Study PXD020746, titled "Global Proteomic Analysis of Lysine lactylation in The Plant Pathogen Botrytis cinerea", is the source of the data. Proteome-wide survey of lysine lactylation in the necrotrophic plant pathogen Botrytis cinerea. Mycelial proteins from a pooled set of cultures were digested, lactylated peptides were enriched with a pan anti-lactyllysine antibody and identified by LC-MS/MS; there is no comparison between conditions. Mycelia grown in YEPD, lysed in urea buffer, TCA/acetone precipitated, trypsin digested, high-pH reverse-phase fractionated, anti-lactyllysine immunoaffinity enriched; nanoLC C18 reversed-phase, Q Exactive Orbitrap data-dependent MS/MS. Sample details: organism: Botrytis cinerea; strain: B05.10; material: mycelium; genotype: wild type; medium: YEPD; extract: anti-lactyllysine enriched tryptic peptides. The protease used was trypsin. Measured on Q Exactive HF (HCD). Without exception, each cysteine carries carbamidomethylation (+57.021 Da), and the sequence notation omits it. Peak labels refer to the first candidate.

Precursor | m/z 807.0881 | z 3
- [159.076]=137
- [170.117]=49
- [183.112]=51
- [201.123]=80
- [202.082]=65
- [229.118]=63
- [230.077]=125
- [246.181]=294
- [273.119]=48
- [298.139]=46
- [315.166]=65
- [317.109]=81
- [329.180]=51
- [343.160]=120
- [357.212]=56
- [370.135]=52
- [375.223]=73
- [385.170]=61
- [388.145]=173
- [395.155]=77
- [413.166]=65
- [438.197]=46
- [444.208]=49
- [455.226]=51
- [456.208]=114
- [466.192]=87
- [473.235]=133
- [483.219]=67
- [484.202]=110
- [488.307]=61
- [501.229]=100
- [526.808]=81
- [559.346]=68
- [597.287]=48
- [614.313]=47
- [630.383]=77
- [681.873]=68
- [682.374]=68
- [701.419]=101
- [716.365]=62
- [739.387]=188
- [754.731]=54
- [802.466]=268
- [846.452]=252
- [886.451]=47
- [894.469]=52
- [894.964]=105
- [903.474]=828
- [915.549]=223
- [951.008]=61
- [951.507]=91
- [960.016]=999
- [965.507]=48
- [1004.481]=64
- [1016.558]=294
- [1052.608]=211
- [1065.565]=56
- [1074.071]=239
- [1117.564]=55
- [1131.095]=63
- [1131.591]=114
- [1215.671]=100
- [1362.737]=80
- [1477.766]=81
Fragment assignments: 159.08 (b2), 201.12 (DL-CO internal), 202.08 (SN internal), 229.12 (DL internal), 230.08 (ND internal), 246.18 (y2), 273.12 (b3), 315.17 (TAAA internal), 317.11 (SND internal), 329.18 (NK[+86.0368] internal), 343.16 (NDL internal), 357.21 (y3-H2O), 370.14 (b4-H2O), 375.22 (y3), 388.15 (b4), 444.21 (NK[+86.0368]D internal), 473.24 (a5), 483.22 (b5-H2O), 484.20 (b5-NH3), 488.31 (y4), 501.23 (b5), 526.81 (y10++), 559.35 (y5), 597.29 (b6-NH3), 614.31 (b6), 630.38 (y6), 681.87 (y12++), 682.37 (y12++ 13C), 701.42 (y7), 739.39 (y13++), 802.47 (y8), 846.45 (y14++), 894.47 (y15-H2O++), 894.96 (y15-NH3++), 903.47 (y15++), 915.55 (y9), 951.01 (y16-H2O++), 951.51 (y16-NH3++), 960.02 (y16++), 1016.56 (y17++), 1052.61 (y10), 1065.57 (y18-NH3++), 1074.07 (y18++), 1131.10 (y19++), 1131.59 (y19++ 13C), 1215.67 (y11), 1362.74 (y12), 1477.77 (y13)
Candidate: ASNDLLNK[+86.0368]DFYHLTAAALEVK [strong, 90%]
Monoisotopic mass: 2418.2431 Da | Precursor error: -0.3 ppm | Share of listed intensity explained: 88% | Measured neutral mass: 2418.242 Da | Order not fixed by the main ion series: A1-S2, V20-K21